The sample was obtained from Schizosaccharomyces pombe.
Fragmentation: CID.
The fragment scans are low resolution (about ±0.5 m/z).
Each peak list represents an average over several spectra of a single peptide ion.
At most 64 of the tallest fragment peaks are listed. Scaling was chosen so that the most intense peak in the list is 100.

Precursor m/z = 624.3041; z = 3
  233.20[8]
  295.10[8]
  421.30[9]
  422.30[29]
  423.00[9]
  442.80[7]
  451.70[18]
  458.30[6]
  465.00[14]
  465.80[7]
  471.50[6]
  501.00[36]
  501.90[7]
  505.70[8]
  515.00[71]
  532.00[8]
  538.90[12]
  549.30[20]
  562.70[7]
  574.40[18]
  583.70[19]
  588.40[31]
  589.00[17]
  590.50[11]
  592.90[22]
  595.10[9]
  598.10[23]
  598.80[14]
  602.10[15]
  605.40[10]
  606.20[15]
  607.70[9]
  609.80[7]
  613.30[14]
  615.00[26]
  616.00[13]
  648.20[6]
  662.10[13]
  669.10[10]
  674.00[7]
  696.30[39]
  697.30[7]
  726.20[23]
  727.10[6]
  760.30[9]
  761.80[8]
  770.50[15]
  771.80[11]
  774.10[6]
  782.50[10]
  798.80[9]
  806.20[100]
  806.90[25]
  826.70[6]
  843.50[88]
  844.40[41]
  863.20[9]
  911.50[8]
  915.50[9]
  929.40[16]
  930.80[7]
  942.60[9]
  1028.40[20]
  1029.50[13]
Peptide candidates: {"LFAAEHM(+15.99)LVFFQNC(+57.02)K": "firm"}
Chemical formula: C86H127N21O22S2
Monoisotopic mass: 1869.8906 Da
Bonds covered: 9 of 14
Protein's organism: Schizosaccharomyces pombe
Order not shown by the fragments: L1-F2, A4-H6, M7-L8, N13-C14
Fragment matches: a2 at 233.20 | y3 at 421.30 | y6++ at 422.30 | b9-H2O++ at 505.70 | b9++ at 515.00 | y4 at 549.30 | b10++ at 588.40 | y9++ at 602.10 | b11++ at 662.10 | y5 at 696.30 | y5 isotope at 697.30 | y12++ at 770.50 | b13-H2O++ at 774.10 | y13++ at 806.20 | y6 at 843.50 | y6 isotope at 844.40 | b14++ at 863.20 | b8-H2O at 911.50 | b8 at 929.40 | y7 at 942.60 | b9 at 1028.40 | b9 isotope at 1029.50